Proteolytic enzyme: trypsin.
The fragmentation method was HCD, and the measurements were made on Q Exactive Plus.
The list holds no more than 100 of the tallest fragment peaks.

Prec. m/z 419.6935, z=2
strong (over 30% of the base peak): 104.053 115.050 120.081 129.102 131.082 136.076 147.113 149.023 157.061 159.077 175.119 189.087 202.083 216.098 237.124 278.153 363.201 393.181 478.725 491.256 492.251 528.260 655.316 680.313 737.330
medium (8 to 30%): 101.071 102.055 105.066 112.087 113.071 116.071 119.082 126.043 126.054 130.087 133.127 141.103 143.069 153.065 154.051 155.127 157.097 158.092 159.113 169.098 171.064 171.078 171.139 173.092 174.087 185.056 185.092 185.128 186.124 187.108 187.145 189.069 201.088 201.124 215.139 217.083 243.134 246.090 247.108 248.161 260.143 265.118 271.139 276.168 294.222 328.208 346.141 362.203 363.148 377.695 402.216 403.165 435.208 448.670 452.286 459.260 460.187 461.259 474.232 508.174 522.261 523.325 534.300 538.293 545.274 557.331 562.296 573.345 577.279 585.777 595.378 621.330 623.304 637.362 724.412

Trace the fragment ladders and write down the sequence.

The precursor sits at m/z 419.6935 with charge 2+, so the neutral mass is 837.372 Da.

y series, C-terminal end first, starting from the mass of water plus a proton (19.018):
y1 147.113: +128.095 = K
y2 278.153: +131.040 = M
y3 393.181: +115.028 = D
y4 492.251: +99.070 = V
y6 680.313: +188.062 = a gap consistent with G + M, or S + T
y7 737.330: +57.017 = G
Subtract the last y ion from the whole peptide (MH+): 101.05 = T

The b series is read from the N-terminus and starts from a proton (1.007):
b2 159.077: +158.070 = a gap consistent with A + S, or G + T
b3 216.098: +57.021 = G

Joining the ladders at b 216.098 and y 492.251: 131.04 = M

Spectrum assigned to TGGMVDMK (calc. 837.372 Da).

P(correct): 0.99
Annotated peaks:
278.153: y2
737.330: y7
159.077: b2
131.082: a2
147.113: y1
129.102: y1-H2O
492.251: y4
680.313: y6
216.098: b3
104.053: imm. M
393.181: y3
130.087: y1-NH3
403.165: internal GMVD
346.141: internal MVD
246.090: internal GGM
260.143: y2-H2O